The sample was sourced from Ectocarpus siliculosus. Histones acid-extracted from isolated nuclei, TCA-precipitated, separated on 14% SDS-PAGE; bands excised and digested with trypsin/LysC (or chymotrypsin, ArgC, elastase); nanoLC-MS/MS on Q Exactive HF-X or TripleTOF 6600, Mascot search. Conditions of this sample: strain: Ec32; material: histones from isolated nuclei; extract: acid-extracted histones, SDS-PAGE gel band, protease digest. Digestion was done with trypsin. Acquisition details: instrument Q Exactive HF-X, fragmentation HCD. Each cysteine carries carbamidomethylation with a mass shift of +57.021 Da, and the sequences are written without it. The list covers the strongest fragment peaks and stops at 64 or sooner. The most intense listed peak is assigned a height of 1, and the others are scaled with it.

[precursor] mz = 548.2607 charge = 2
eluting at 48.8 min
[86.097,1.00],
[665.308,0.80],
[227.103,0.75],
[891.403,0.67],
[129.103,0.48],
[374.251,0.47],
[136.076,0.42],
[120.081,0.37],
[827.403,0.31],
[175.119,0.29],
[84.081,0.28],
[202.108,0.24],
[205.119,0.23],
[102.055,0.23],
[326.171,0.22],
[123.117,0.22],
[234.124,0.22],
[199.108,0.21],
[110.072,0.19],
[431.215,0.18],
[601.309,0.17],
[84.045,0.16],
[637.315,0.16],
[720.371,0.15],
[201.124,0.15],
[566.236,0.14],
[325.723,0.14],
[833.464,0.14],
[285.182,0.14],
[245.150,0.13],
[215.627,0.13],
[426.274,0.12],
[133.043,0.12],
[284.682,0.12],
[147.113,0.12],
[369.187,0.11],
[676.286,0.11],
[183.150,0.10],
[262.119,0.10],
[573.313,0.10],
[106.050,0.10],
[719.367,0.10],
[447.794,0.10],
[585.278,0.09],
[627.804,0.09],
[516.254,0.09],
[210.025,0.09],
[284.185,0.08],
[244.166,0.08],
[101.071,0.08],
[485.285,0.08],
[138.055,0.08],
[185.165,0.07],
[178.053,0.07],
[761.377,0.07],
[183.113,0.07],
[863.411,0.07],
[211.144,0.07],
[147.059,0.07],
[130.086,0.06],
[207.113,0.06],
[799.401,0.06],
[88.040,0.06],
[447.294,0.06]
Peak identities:
mz,ion
106.050,y1 +S
205.119,y2 +V
431.215,y4 +PE
566.236,b4
665.308,b5 +V
891.403,b7 +PE
88.040,y1-H2O
601.309,b5-CH4SO
827.403,b7-CH4SO
637.315,a5
863.411,a7
326.171,internal VPE
84.045,Imm-E-H2O
102.055,Imm-E
120.081,Imm-F
Possible sequences:
1. RM[+15.9949]DFVPEVS (95%)
Calculated mass: 1094.5066 Da | Precursor error: +0.2 ppm | Protein match: 40S ribosomal protein S17 (Esi_0035_0049, D7FYT5) | Residues: 80-88 | Protein's organism: Ectocarpus siliculosus | Specificity: one end was not made by the enzyme | Residues whose order the peaks leave open: R1-F4, P6-E7